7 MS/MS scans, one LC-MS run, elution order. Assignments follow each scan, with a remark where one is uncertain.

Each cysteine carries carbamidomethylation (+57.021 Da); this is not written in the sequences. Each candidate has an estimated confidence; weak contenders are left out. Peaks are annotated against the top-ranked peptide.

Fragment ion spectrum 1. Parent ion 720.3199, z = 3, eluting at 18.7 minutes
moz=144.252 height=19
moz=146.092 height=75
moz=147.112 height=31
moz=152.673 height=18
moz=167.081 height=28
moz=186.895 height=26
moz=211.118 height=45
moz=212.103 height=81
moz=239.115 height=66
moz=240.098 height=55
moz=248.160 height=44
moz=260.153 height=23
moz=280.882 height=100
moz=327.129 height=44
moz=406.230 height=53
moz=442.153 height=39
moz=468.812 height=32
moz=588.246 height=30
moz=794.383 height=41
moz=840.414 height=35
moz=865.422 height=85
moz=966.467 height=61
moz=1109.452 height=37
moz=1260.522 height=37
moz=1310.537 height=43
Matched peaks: y1 +K = 147.112, y2 +T = 248.160, y4 +SA = 406.230, y8 = 794.383, y9 +A = 865.422, y10 +T = 966.467, b2-H2O = 239.115, b2-NH3 = 240.098, internal PN = 212.103, internal PND = 327.129, internal PNDD = 442.153
Proposed peptide: QQPNDDASAEHTATASESATK
Posterior probability: 90%

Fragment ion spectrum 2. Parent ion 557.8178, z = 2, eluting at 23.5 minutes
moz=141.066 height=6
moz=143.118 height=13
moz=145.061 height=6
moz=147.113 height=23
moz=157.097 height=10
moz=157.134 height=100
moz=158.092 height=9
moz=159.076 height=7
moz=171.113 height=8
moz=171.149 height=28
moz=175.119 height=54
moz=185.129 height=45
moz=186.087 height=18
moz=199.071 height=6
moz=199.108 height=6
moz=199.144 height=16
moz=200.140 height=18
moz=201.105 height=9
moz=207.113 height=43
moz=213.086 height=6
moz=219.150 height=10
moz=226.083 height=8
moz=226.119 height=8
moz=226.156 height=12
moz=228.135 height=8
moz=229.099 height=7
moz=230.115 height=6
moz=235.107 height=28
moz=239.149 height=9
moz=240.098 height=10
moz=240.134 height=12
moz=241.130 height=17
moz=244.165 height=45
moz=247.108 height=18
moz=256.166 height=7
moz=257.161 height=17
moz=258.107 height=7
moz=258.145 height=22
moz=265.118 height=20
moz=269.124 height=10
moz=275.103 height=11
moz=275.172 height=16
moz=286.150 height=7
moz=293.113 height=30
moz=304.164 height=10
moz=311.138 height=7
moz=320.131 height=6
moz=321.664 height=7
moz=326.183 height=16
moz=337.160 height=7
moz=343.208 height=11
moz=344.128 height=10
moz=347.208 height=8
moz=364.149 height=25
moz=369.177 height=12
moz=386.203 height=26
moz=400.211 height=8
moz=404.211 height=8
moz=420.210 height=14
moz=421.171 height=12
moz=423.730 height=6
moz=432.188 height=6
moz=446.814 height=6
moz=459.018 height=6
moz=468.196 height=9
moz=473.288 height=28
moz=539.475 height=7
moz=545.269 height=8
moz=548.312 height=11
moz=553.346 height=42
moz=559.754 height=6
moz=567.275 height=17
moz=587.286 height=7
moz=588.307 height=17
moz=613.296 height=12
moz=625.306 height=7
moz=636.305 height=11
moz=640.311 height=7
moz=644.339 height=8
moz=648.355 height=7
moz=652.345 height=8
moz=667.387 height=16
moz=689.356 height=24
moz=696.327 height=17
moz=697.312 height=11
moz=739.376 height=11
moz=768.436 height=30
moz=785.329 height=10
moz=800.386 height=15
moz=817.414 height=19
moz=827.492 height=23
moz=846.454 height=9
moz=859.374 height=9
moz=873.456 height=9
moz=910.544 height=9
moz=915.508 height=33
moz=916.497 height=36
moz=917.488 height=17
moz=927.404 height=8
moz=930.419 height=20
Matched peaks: y1 +R = 175.119, y3 +PA = 343.208, y5 +PL = 553.346, y6 +N = 667.387, y7 +T = 768.436, y8 +F = 915.508, b2 +AK = 200.140, b3 +F = 347.208, y1-NH3 = 158.092, y3-NH3 = 326.183, b5-NH3 = 545.269, b6-NH3++ = 321.664
Proposed peptide: AKFTNPLPAR
Posterior probability: 70%
Likely co-fragmented peptide: AIAYEYEQK (2+, m/z 557.78): y1 = 147.113, b2 = 185.129, b3 = 256.166, y2 = 275.172, y3 = 404.211, y4 = 567.275, y7 = 930.419

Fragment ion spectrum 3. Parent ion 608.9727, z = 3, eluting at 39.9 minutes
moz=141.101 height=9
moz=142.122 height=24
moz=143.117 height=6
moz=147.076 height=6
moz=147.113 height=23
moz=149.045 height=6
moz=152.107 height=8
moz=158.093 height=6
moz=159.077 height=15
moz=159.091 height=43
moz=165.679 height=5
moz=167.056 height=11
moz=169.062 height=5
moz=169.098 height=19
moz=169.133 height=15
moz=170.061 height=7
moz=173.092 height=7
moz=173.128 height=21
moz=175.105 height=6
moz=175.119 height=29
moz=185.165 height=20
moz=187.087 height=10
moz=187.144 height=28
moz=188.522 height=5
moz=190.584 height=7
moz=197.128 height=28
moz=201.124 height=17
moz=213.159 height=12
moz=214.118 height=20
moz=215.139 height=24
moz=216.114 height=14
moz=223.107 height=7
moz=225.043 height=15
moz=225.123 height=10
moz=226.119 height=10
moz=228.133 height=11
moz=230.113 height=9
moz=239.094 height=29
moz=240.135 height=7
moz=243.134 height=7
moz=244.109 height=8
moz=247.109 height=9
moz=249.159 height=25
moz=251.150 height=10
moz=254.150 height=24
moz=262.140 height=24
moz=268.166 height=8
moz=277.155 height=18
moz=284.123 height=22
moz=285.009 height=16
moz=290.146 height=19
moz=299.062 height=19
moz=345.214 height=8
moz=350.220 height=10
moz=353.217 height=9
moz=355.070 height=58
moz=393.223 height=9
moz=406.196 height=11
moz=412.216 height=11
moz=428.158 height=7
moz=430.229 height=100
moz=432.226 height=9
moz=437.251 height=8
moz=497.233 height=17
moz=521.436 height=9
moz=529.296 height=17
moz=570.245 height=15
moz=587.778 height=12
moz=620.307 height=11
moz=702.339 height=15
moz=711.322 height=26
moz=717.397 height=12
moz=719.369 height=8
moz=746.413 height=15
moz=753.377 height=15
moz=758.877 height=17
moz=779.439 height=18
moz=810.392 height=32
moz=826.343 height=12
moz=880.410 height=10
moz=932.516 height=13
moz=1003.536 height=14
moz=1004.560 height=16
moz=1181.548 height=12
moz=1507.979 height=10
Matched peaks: y1 +K = 147.113, y2 +D = 262.140, y4 +PA = 430.229, y5 +V = 529.296, y7 +HL = 779.439, y12++ = 620.307, b2 +LT = 215.139, y4-H2O = 412.216, b2-H2O = 197.128, b3-H2O = 254.150, a2 = 187.144, internal TGA = 230.113, internal VPA = 268.166, internal PAD = 284.123, internal VHL = 350.220, internal SVHL = 437.251, immonium W = 159.091
Proposed peptide: LTGAGWGGCSVHLVPADK
Posterior probability: 90%

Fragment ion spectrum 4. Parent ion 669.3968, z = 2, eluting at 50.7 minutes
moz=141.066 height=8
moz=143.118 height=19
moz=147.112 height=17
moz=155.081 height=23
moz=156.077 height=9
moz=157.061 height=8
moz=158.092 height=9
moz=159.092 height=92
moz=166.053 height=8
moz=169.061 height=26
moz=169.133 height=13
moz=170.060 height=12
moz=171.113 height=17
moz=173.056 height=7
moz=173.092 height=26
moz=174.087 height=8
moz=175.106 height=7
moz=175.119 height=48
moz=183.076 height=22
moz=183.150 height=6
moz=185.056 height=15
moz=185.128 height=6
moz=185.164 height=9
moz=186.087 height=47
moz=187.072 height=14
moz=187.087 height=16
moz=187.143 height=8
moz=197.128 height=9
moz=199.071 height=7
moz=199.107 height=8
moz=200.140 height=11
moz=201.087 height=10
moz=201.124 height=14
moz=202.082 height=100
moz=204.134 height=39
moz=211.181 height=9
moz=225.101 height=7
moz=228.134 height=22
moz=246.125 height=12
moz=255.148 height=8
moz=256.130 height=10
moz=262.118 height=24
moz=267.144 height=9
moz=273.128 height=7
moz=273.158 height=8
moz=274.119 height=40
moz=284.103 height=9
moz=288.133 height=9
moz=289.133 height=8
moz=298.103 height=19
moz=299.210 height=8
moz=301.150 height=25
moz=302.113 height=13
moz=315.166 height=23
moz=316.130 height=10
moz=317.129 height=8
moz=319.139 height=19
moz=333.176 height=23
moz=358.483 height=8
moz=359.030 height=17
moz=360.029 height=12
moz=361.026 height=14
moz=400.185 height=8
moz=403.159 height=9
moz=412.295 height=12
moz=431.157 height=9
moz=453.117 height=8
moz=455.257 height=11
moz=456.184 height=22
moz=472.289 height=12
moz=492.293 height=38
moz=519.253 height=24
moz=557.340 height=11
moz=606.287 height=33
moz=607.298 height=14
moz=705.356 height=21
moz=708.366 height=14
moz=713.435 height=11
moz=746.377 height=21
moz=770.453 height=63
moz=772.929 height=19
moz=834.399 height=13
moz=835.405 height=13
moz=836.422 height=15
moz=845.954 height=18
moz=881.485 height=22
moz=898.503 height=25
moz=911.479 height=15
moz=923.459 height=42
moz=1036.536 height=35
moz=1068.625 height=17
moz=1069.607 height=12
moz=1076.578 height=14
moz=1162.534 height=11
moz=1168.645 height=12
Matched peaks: y1 +R = 175.119, y4 +PVT = 472.289, y7 +GLA = 713.435, y8 +G = 770.453, y9 +Q = 898.503, y11 +GL = 1068.625, b2 +GL = 171.113, y1-NH3 = 158.092, y4-NH3 = 455.257, y9-NH3 = 881.485, a2 = 143.118
Proposed peptide: GLVGLQGGLAPVTR
Posterior probability: 90%

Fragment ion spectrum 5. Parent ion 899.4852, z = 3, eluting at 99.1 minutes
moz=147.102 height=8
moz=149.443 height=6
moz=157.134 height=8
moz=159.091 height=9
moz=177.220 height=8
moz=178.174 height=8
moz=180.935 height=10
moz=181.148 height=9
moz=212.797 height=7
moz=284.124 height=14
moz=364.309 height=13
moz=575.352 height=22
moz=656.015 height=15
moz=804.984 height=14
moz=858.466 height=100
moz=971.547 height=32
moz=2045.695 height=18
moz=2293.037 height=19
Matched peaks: y5 = 575.352, y8 +PAD = 858.466, y9 +I = 971.547, a2 = 157.134, internal PAD = 284.124
Proposed peptide: ALSPPAESLDKFIEQVIPADILSSR
Posterior probability: 60%

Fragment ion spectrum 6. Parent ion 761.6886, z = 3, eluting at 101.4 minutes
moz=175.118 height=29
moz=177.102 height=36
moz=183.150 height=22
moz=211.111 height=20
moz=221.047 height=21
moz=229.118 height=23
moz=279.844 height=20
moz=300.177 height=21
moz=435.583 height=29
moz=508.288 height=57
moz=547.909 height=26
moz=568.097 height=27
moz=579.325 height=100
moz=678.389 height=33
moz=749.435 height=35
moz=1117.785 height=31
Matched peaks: y1 +R = 175.118, y4 +GYL = 508.288, y5 +A = 579.325, y6 +V = 678.389, y7 +A = 749.435, a2 = 177.102
Proposed peptide: GFGVGEWADDELEEAVAGYLR
Posterior probability: 90%

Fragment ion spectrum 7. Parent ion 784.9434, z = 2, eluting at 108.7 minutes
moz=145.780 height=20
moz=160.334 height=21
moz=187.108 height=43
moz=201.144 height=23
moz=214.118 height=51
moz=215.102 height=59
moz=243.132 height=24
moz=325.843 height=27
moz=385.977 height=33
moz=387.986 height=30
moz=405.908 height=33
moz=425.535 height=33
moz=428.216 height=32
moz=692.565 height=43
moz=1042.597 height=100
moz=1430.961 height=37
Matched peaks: y9 = 1042.597, b2 +DV = 215.102, b4 +VN = 428.216, a2 = 187.108
Proposed peptide: DVVNVWLEAVGLVR
Posterior probability: 60%

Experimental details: Sample from Madurella mycetomatis. Madurella mycetomatis grain formation was studied in a Galleria mellonella larval infection model by transcriptomics. Experimental condition: strain: MM55; material: mycelia; treatment: iron limitation; time: 7 days; medium: iron-deplete yeast nitrogen base with glucose and glutamine, pH 6.5; extract: SDS lysate, FASP tryptic digest. Proteins were digested with trypsin. Data were collected with HCD fragmentation on Q Exactive.